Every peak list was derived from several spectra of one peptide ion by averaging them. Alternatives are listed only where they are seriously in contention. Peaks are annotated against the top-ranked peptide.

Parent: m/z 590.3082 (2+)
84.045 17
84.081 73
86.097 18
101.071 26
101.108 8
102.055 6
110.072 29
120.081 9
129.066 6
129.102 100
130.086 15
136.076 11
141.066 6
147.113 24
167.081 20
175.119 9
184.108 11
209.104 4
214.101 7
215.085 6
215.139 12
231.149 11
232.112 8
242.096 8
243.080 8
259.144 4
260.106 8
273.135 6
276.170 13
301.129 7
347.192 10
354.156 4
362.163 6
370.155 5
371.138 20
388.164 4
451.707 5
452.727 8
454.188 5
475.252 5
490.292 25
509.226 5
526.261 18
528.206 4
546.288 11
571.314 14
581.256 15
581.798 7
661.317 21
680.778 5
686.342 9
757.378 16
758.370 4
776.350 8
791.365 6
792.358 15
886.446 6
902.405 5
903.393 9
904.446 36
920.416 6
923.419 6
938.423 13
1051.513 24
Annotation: [(147.113, "y1 +K"), (571.314, "y4 +MHR"), (686.342, "y5 +D"), (757.378, "y6 +A"), (904.446, "y7 +F"), (452.727, "y7++"), (1051.513, "y8 +F"), (526.261, "y8++"), (276.170, "b2 +KF"), (129.102, "y1-H2O"), (130.086, "y1-NH3"), (259.144, "b2-NH3"), (362.163, "b6-NH3++"), (101.108, "a1"), (581.798, "parent-NH3++"), (84.081, "imm(K-NH3)"), (110.072, "imm(H)"), (120.081, "imm(F)"), (758.370, "y6 M+1")]
Match: KFFADMHRK (confidence 0.99)
PTMs: none | Chemical formula: C54H82N16O12S | Calculated mass: 1178.6019 Da | Backbone bonds with an ion: 6 of 8 | From protein: Oxygen-insensitive NAD(P)H nitroreductase (nfsB, P38489) | Location: 122-130 | Taxon: Escherichia coli | Residues whose order the peaks leave open: M6-R8

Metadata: Organism(s): Escherichia coli. Tandem mass spectra were obtained by HCD.